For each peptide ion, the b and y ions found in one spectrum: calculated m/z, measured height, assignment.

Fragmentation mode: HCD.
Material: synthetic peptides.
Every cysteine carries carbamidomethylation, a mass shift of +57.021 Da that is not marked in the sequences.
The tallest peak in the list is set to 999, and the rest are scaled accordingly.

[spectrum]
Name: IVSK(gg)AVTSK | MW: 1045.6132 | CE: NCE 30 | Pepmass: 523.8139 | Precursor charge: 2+
m/z Int. assignment
147.113 80 y1
213.160 260 b2
234.145 60 y2
300.192 20 b3
335.193 110 y3
374.222 20 y6²⁺
417.738 190 y7²⁺
434.261 50 y4
467.272 140 y8²⁺
505.298 120 y5
613.367 20 b5
712.435 30 b6
747.436 110 y6
834.468 999 y7
933.536 190 y8

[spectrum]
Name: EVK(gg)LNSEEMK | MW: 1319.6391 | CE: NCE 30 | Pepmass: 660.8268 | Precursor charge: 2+
m/z Int. assignment
147.113 180 y1
229.118 60 b2
278.153 290 y2
407.196 120 y3
471.256 200 b3
536.238 140 y4
546.771 539 y8²⁺
584.340 30 b4
596.306 100 y9²⁺
737.313 809 y6
850.398 999 y7
1092.535 340 y8

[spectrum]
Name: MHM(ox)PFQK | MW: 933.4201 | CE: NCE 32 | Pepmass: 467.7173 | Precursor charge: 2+
m/z Int. assignment
147.113 440 y1
269.107 999 b2
275.171 130 y2
402.197 460 y6²⁺
416.142 430 b3
422.240 80 y3
519.293 599 y4
660.263 90 b5
666.328 380 y5
803.387 170 y6

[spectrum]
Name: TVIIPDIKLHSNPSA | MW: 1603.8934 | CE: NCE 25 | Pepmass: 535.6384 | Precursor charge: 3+
m/z Int. assignment
201.123 400 b2
274.140 110 y3
314.207 90 b3
427.292 30 b4
475.215 10 y5
483.772 70 y9²⁺
589.812 999 y11²⁺
612.274 10 y6
646.354 190 y12²⁺
666.388 20 b12²⁺
702.896 589 y13²⁺
725.358 10 y7
752.430 20 y14²⁺
1178.616 110 y11

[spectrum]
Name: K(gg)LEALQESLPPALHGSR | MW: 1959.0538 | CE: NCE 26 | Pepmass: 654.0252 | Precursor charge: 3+
m/z Int. assignment
319.172 20 y3
356.229 40 b2
369.206 60 y7²⁺
399.229 60 b6²⁺
417.733 999 y8²⁺
456.231 20 y4
463.751 80 b7²⁺
474.275 20 y9²⁺
485.272 40 b3
507.267 90 b8²⁺
556.309 40 b4
563.809 10 b9²⁺
569.315 20 y5
640.353 20 y6
646.341 20 y12²⁺
669.393 110 b5
702.883 10 y13²⁺
737.405 230 y7
738.402 80 y14²⁺
797.452 70 b6
802.923 60 y15²⁺
834.458 899 y8
926.494 40 b7
947.542 20 y9
1013.526 130 b8
1034.574 40 y10
1126.610 190 b9
1163.617 20 y11

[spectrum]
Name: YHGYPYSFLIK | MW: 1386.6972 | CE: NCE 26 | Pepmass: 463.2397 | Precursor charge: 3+
m/z Int. assignment
147.113 140 y1
260.197 230 y2
260.678 30 y4²⁺
301.130 130 b2
304.194 20 y5²⁺
309.637 210 b5²⁺
358.151 170 b3
373.281 200 y3
391.169 20 b6²⁺
434.252 80 y7²⁺
434.685 20 b7²⁺
520.349 290 y4
521.214 649 b4
607.381 999 y5
618.267 480 b5
770.445 190 y6
781.330 100 b6
867.497 20 y7
868.362 30 b7
1015.431 20 b8

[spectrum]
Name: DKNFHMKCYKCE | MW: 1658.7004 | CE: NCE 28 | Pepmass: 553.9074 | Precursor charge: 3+
m/z Int. assignment
148.060 588 y1
244.129 176 b2
308.091 411 y2
321.653 59 b5²⁺
358.172 59 b3
436.186 118 y3
444.191 176 y6²⁺
451.221 176 b7²⁺
509.711 235 y7²⁺
531.236 59 b8²⁺
578.241 294 y8²⁺
599.249 118 y4
612.768 59 b9²⁺
642.299 176 b5
651.775 235 y9²⁺
676.816 235 b10²⁺
708.797 999 y10²⁺
756.831 118 b11²⁺
759.280 235 y5
773.340 118 b6
887.375 176 y6
1018.415 59 y7

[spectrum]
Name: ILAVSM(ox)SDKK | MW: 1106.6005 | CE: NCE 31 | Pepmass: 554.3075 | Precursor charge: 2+
m/z Int. assignment
147.113 140 y1
227.175 529 b2
275.208 140 y2
298.213 290 b3
356.171 20 y6²⁺
397.281 30 b4
405.705 50 y7²⁺
441.223 350 y8²⁺
477.267 30 y4
497.766 390 y9²⁺
624.302 50 y5
711.334 360 y6
810.403 210 y7
881.440 999 y8
994.524 120 y9

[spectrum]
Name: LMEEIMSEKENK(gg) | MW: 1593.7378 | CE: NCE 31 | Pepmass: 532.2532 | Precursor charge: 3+
m/z Int. assignment
245.132 689 b2
261.156 450 y1
374.174 180 b3
375.199 160 y2
424.709 70 y6²⁺
490.229 120 y7²⁺
503.217 470 b4
546.771 90 y8²⁺
610.781 90 b10²⁺
611.293 60 y9²⁺
616.301 120 b5
632.336 270 y4
667.802 70 b11²⁺
675.814 100 y10²⁺
741.334 160 y11²⁺
747.342 30 b6
761.379 250 y5
848.411 999 y6
963.416 80 b8
979.451 719 y7
1092.535 230 y8

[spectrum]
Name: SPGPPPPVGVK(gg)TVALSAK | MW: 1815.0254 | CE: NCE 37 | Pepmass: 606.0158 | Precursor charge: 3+
m/z Int. assignment
147.113 410 y1
185.092 450 b2
218.150 240 y2
242.114 240 b3
305.182 599 y3
339.166 180 b4
418.266 280 y4
436.219 310 b5
466.282 170 y8²⁺
489.303 579 y5
515.816 60 y9²⁺
533.272 290 b6
544.327 60 y10²⁺
588.372 460 y6
642.388 150 y12²⁺
689.419 999 y7
690.914 829 y13²⁺
729.393 110 b8
739.440 549 y14²⁺
786.414 250 b9
787.967 110 y15²⁺
816.478 30 y16²⁺
885.483 150 b10
931.557 420 y8
1030.625 90 y9
1087.647 290 y10
1186.715 40 y11
1283.768 130 y12
1380.821 240 y13
1477.874 110 y14

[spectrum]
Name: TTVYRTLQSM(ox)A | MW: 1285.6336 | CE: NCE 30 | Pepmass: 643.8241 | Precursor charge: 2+
m/z Int. assignment
203.103 579 b2
237.090 400 y2
302.171 60 b3
311.171 140 b5²⁺
324.122 639 y3
452.181 110 y4
525.783 90 b9²⁺
621.336 190 b5
722.383 110 b6
822.414 180 y7
835.467 440 b7
963.526 999 b8
985.477 460 y8
1050.558 270 b9
1084.546 360 y9

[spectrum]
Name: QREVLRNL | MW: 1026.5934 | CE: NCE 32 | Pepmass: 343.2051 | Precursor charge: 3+
m/z Int. assignment
132.102 140 y1
143.087 10 b2²⁺
207.608 40 b3²⁺
246.145 50 y2
285.167 210 b2
391.735 240 b6²⁺
402.246 999 y3
414.210 420 b3
448.757 180 b7²⁺
513.278 180 b4
515.330 869 y4
614.398 120 y5
626.362 180 b5
743.441 80 y6

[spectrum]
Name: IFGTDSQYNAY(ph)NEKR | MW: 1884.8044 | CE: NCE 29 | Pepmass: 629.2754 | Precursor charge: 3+
m/z Int. assignment
175.119 80 y1
261.160 230 b2
303.214 100 y2
318.181 40 b3
430.687 20 y6²⁺
432.257 20 y3
487.708 10 y7²⁺
546.299 80 y4
569.240 70 y8²⁺
633.269 50 y9²⁺
676.785 190 y10²⁺
734.299 140 y11²⁺
784.823 110 y12²⁺
789.329 140 y5
813.333 999 y13²⁺
860.366 160 y6
886.867 470 y14²⁺
974.409 260 y7
1137.472 270 y8
1352.563 40 y10

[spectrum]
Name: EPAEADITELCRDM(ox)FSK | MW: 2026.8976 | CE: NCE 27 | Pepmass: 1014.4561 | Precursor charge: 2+
m/z Int. assignment
147.113 111 y1
227.103 37 b2
234.145 259 y2
298.140 74 b3
381.213 185 y3
427.182 148 b4
498.219 148 b5
528.249 444 y4
613.246 222 b6
643.276 111 y5
708.336 407 y11²⁺
726.330 296 b7
799.377 148 y6
801.369 296 y13²⁺
827.378 74 b8
865.890 148 y14²⁺
901.408 481 y15²⁺
941.403 185 b16²⁺
949.935 999 y16²⁺
956.421 148 b9
959.407 222 y7
1072.491 222 y8
1201.534 222 y9
1302.582 407 y10
1415.666 222 y11
1530.693 74 y12
1601.730 74 y13